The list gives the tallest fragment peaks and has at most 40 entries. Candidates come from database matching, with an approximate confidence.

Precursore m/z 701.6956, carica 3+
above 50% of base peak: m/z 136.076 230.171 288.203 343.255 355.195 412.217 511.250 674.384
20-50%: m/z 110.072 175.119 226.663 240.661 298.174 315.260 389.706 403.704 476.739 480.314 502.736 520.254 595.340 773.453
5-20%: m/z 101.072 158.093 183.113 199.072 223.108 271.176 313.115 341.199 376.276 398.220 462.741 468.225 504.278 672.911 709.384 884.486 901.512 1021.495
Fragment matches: y(6) (674.384), tag ion (230.171), b(5)++ (412.217), Y immonium (136.076), b(1) (343.255), y(2) (288.203), b(4)++ (355.195), b(7)-H2O++ (511.250), b(5)-NH3++ (403.704), y(7) (773.453), y(1) (175.119), b(2) (480.314), b(3) (595.340), H immonium (110.072), b(6)++ (476.739), b(3)++ (298.174), b(2)++ (240.661), a(1) (315.260), b(7)++ (520.254), b(4) (709.384), y(4) (504.278), y(8) (901.512), b(6)-NH3++ (468.225), y(8)-NH3 (884.486), y(1)-NH3 (158.093), Q immonium (101.072), y(2)-NH3 (271.176), b(7)-H2O (1021.495)
Leading candidate: [TMT6plex]-IHDNNESYQVGLSELR
Estimated confidence: almost certain, 99%
Mods: a TMT 6/10/11-plex tag on the N-terminus | Backbone bonds with an ion: 13 of 15 | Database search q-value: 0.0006 | Protein: RB1-inducible coiled-coil protein 1 (Rb1cc1, Q9ESK9) | Location: 1107-1122 | Neutral mass: 2102.065 Da | Order not shown by the fragments: G11-L12, S13-E14

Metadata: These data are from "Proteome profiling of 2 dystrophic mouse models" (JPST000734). Sample origin: Mus musculus. Sample conditions: strain: C57BL/6 background; material: tibialis anterior muscle; health: mixed: healthy and Duchenne muscular dystrophy models; time: 80 weeks of age; multiplexed genotypes: wild type, mdx, mdx52 (3 mice each); fraction: IEF fraction 56. The digesting enzyme was trypsin. Recorded with HCD fragmentation (instrument: Q Exactive).